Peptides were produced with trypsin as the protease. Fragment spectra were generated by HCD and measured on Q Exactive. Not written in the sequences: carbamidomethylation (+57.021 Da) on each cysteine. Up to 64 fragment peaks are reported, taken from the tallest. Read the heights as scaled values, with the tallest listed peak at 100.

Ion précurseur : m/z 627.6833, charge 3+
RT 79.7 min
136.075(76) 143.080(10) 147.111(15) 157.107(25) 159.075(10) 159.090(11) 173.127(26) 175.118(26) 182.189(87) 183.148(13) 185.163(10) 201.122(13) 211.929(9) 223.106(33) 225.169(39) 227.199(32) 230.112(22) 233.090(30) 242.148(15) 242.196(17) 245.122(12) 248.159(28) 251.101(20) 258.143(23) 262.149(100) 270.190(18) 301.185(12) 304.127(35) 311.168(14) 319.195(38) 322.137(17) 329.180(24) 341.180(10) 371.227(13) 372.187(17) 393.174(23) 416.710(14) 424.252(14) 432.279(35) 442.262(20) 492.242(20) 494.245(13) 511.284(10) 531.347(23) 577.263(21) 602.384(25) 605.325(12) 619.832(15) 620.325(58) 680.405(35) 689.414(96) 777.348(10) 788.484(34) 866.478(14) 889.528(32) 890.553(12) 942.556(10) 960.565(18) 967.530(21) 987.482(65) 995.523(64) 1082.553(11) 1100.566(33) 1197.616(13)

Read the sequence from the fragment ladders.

Taking the precursor at m/z 627.6833 with its charge of 3+, we get a neutral mass of 1880.028 Da.

y series | from C-terminus | start H2O + H+ (19.018):
y1 147.111: +128.093 = K
y2 248.159: +101.048 = T
y3 319.195: +71.036 = A
y4 432.279: +113.084 = L/I
y5 531.347: +99.068 = V
y6 602.384: +71.037 = A
y7 689.414: +87.030 = S
y8 788.484: +99.070 = V
y9 889.528: +101.044 = T
y10 960.565: +71.037 = A
What is left from the last y ion to MH+: 920.47 = an unresolved gap

b ions: N-terminus first, starting mass one proton (1.007):
b2 251.101: +250.094 = a gap consistent with S + Y
b3 322.137: +71.036 = A
b4 393.174: +71.037 = A
b5 492.242: +99.068 = V
b6 605.325: +113.083 = L/I

Given the precursor mass, the b ion at 605.325 and the y ion at 960.565 break bonds that are 316.15 apart: an unresolved gap

Putting the steps together: (250.094 Da)AAVL(316.15 Da)ATVSAVLATK. This is not a full sequence. Each L may be isoleucine.

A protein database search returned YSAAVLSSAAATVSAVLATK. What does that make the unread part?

YS accounts for the 250.094 gap (calc. 250.095).
SSAA accounts for the 316.15 gap (calc. 316.138).
Peptide mass: 1880.025 Da (calculated).

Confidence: very high
Ion assignments: 136.075 is imm(Y), 147.111 is y1, 223.106 is a2, 230.112 is internal SAA, 233.090 is b2-H2O, 242.148 is internal AAV, 248.159 is y2, 251.101 is b2, 258.143 is internal VSA, 301.185 is y3-H2O, 304.127 is b3-H2O, 319.195 is y3, 322.137 is b3, 329.180 is internal SAAV, 371.227 is internal AVLS, 393.174 is b4, 432.279 is y4, 492.242 is b5, 531.347 is y5, 602.384 is y6, 605.325 is b6, 689.414 is y7, 788.484 is y8, 889.528 is y9, 942.556 is y10-H2O, 960.565 is y10